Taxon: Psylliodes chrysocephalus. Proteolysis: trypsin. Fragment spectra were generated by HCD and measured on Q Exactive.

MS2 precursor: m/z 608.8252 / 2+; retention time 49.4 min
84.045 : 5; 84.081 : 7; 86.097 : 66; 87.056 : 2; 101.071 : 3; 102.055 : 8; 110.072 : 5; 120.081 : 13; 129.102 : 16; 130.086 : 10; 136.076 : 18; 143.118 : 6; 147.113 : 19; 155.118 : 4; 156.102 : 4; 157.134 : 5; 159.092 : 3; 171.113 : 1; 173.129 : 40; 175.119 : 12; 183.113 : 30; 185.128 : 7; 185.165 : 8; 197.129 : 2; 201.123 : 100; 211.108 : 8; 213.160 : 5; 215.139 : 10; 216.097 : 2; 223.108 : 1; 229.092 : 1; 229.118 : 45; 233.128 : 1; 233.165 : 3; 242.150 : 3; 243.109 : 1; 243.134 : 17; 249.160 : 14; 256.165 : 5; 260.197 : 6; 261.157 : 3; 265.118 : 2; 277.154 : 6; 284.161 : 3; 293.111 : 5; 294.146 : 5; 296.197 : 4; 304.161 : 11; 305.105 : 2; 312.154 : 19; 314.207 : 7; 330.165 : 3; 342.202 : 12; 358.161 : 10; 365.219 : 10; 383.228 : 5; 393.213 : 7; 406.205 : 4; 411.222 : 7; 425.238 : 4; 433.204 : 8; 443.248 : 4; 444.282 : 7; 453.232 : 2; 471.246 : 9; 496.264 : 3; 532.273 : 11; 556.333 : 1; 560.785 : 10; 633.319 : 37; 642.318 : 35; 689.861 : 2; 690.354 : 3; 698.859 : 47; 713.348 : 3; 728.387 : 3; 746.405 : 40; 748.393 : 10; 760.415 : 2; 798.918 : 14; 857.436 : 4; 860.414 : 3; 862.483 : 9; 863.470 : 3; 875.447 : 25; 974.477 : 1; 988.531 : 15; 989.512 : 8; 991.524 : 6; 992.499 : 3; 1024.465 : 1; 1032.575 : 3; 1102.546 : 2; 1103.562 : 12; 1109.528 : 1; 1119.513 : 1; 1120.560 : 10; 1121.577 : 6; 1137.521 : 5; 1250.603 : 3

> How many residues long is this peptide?
It contains 10 residues.

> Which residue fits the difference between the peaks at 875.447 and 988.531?
It works out to 113.084, which fits leucine or isoleucine (L/I) (residue mass 113.084).

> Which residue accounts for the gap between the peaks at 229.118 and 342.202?
Difference 113.084, in line with leucine or isoleucine (L/I) (residue mass 113.084).

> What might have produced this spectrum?
LDLELTVEER
How sure: secure

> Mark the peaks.
immonium E-H2O: 84.045
immonium L/I: 86.097
immonium E: 102.055
y(1): 175.119
int LT-H2O: 197.129
a(2): 201.123
b(2)-H2O: 211.108
int LT: 215.139
b(2): 229.118
int LE: 243.134
y(2): 304.161
int TVE-H2O: 312.154
a(3): 314.207
int TVE: 330.165
b(3): 342.202
int DLE: 358.161
y(3): 433.204
a(4): 443.248
b(4)-H2O: 453.232
b(4): 471.246
y(4): 532.273
y(5): 633.319
y(6)-H2O: 728.387
y(6): 746.405
y(7)-H2O: 857.436
y(7): 875.447
y(8): 988.531
y(9): 1103.562

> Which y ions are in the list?
y1, y2, y3, y4, y5, y6, y7, y8 and y9.